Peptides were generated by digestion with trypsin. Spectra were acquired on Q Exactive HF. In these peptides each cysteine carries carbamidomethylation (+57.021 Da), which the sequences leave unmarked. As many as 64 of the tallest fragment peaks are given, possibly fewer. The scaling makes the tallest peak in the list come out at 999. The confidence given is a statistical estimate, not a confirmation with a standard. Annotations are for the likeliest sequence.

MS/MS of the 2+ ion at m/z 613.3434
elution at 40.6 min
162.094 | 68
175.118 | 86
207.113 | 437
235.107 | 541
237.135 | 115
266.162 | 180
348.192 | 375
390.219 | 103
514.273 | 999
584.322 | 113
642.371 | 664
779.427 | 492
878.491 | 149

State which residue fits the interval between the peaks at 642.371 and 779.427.
The observed gap, 137.056, agrees with the residue mass of histidine (H), 137.059.

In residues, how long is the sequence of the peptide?
10 amino acid residues.

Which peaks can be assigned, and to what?
y4 514.273, y5 642.371, b2 235.107, y6 779.427, a2 207.113, b3 348.192, internal-HK 266.162, y7 878.491, internal-VH 237.135, b5 584.322, y6^2+ 390.219, y1 175.118

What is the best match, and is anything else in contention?
SFIVHKPNQR, 99%

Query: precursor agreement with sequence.
A theoretical m/z of 613.3436 puts the error at -0.4 ppm.

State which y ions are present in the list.
y1, y4, y5, y6 and y7.

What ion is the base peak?
m/z 514.273: y4, the last 4 residues (PNQR), charge 1+.